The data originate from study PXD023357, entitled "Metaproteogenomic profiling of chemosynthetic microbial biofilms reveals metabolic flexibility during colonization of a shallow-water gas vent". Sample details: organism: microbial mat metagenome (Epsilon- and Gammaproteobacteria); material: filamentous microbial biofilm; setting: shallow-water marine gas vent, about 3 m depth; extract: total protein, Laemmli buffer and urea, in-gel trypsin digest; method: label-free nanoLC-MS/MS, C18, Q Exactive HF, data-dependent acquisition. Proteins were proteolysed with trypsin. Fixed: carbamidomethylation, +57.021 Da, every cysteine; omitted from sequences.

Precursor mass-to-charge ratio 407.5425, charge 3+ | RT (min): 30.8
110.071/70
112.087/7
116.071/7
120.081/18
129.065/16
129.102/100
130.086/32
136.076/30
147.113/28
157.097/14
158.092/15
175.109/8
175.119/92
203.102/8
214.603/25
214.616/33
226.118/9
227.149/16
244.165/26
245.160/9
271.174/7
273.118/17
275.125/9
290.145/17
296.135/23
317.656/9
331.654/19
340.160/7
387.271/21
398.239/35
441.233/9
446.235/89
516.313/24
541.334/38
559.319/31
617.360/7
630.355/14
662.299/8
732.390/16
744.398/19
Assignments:
y1 +R 175.119
y2 +D 290.145
y4 +GV 446.235
y5 +L 559.319
y6 +A 630.355
y7 +N 744.398
y8²⁺ +H 441.233
b2 +TT 203.102
b3 +H 340.160
b5²⁺ +HN 296.135
b6 +A 662.299
b6²⁺ 331.654
y1-NH3 158.092
y2-NH3 273.118
y4-H2O²⁺ 214.616
a2 175.109
int. GV-CO 129.102
int. GV 157.097
int. HH 275.125
immonium H 110.071
immonium R-NH3 112.087
Top candidate: TTHHNALGVDR
Match probability: 99%
Modifications: none
Formula: C50H81N19O17
Calculated monoisotopic mass: 1219.6058 Da
Precursor mass error: -0.1 ppm
Matched intensity: 62%
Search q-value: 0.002
Specificity: one end was not made by the enzyme
Residues the ladder does not order: G8-V9